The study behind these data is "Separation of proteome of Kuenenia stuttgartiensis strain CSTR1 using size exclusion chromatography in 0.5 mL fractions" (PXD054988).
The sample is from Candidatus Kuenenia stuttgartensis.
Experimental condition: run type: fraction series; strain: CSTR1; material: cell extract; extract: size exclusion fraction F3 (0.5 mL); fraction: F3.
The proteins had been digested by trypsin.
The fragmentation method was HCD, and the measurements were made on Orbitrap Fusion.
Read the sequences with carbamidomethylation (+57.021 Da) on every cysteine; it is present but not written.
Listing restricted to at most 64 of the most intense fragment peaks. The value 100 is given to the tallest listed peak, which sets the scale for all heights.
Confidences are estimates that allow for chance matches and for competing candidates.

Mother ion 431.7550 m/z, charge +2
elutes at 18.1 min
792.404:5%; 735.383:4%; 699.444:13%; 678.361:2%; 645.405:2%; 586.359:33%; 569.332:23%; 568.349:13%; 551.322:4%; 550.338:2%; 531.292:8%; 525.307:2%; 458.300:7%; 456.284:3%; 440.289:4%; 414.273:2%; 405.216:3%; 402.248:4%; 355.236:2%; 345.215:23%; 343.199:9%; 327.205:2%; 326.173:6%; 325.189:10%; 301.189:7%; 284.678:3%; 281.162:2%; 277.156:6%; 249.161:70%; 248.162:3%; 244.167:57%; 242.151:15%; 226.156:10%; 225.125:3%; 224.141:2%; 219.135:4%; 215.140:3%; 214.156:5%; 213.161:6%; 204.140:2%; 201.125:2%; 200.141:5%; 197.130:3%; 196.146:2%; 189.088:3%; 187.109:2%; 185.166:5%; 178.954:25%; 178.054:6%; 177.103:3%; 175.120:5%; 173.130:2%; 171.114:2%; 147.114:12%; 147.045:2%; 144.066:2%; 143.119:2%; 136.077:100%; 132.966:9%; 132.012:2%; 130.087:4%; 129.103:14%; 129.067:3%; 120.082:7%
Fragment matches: y(1) at 147.114 | y(2) at 244.167 | y(3) at 345.215 | y(4) at 458.300 | y(5) at 586.359 | y(6) at 699.444 | b(2) at 277.156 | b(3) at 405.216 | y(1)-H2O at 129.103 | y(1)-NH3 at 130.087 | y(2)-H2O at 226.156 | y(3)-H2O at 327.205 | y(4)-H2O at 440.289 | y(5)-H2O at 568.349 | y(5)-NH3 at 569.332 | y(5)-H2O^2+ at 284.678 | a(2) at 249.161 | internal IT-H2O at 197.130 | internal IQ-CO at 214.156 | internal IT at 215.140 | internal IQ at 242.151 | internal QIT-H2O at 325.189 | internal QIT at 343.199 | internal IQI at 355.236 | internal IQIT at 456.284 | imm(Y) at 136.077
Assignment: YIQITPK (0.99)
PTMs: none | Calculated mass: 861.4960 Da | Intensity explained: 74% | Bonds covered: 6 of 6 | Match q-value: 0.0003